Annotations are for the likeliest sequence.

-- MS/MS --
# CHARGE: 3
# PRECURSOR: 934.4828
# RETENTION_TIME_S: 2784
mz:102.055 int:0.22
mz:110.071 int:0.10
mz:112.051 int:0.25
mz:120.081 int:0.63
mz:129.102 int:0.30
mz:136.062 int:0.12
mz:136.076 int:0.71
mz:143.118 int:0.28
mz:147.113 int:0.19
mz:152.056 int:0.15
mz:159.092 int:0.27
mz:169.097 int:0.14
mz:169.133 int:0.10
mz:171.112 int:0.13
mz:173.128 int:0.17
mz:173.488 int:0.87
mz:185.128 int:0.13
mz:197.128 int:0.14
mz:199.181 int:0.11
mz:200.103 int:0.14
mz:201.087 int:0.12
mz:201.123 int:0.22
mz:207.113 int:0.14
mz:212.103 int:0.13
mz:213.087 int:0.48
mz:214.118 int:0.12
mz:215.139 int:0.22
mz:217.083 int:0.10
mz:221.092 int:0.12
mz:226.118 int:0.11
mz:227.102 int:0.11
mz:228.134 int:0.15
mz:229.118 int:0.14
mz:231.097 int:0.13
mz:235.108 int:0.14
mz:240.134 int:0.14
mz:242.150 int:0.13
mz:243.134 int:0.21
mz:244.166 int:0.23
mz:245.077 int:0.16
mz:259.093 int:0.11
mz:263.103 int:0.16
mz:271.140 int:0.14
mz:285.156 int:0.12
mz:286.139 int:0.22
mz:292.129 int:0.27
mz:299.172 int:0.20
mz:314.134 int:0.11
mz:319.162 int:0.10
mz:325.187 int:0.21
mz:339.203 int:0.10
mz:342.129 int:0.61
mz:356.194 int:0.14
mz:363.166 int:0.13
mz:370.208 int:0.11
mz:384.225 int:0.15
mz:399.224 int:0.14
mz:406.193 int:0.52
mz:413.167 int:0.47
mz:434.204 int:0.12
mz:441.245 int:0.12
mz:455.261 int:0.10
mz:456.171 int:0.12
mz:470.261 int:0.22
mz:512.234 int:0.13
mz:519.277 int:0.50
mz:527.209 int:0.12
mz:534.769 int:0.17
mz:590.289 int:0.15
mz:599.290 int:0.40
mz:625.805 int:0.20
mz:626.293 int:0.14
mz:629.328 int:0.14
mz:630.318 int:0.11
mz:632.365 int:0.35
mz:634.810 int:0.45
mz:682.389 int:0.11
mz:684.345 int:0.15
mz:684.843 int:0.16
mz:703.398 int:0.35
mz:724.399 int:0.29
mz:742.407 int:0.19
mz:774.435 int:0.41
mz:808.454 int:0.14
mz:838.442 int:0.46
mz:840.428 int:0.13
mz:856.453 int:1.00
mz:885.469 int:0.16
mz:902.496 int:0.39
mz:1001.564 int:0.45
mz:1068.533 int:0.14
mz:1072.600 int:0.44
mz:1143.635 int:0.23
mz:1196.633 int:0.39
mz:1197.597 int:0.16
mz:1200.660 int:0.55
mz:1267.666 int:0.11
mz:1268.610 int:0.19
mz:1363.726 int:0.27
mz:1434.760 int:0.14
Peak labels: 102.055 -> a1, 129.102 -> y1-H2O, 136.076 -> Y immonium, 143.118 -> AV-CO internal, 147.113 -> y1, 171.112 -> AV internal, 173.128 -> SI-CO internal, 185.128 -> AI internal, 200.103 -> QA internal, 201.087 -> EA internal, 201.123 -> SI internal, 207.113 -> AY-CO internal, 212.103 -> NP internal, 213.087 -> PD internal, 215.139 -> a2, 217.083 -> DE-CO internal, 221.092 -> YG internal, 228.134 -> LN internal, 235.108 -> AY internal, 242.150 -> AVA internal, 243.134 -> b2, 245.077 -> DE internal, 271.140 -> QAA internal, 292.129 -> AYG internal, 299.172 -> AVQ internal, 319.162 -> y3, 325.187 -> INP internal, 342.129 -> PDE internal, 363.166 -> AYGA internal, 370.208 -> AAVQ internal, 384.225 -> QAAI internal, 406.193 -> y4, 413.167 -> PDEA internal, 456.171 -> NPDE internal, 512.234 -> PDEAV internal, 519.277 -> y5, 534.769 -> b9(2+), 590.289 -> b10-H2O(2+), 599.290 -> b10(2+), 625.805 -> b11-H2O(2+), 626.293 -> b11-NH3(2+), 629.328 -> b5, 632.365 -> y6, 634.810 -> b11(2+), 684.345 -> b12(2+), 684.843 -> b12(2+) 13C, 703.398 -> y7, 724.399 -> b6-H2O, 742.407 -> b6, 774.435 -> y8, 838.442 -> b7-H2O, 856.453 -> b7, 885.469 -> y9-NH3, 902.496 -> y9, 1001.564 -> y10, 1068.533 -> b9, 1072.600 -> y11, 1143.635 -> y12, 1200.660 -> y13, 1268.610 -> b11, 1363.726 -> y14, 1434.760 -> y15
Top candidate: ELNK[+57.0215]SINPDEAVAYGAAVQAAILSGDK
Confidence in the match: 0.45
Competing matches: [+57.0215]-ELNKSINPDEAVAYGAAVQAAILSGDK - 0.20

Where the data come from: The material is from Homo sapiens. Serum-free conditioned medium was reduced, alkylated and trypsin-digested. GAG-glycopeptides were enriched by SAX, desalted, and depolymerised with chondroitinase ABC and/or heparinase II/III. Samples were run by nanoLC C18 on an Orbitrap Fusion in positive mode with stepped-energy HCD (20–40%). Recorded for this sample: strain: SH-SY5Y; material: conditioned culture medium (secretome); genotype: wild type; medium: serum-free RPMI. Protease: trypsin. Run on Orbitrap Fusion, fragmented with HCD.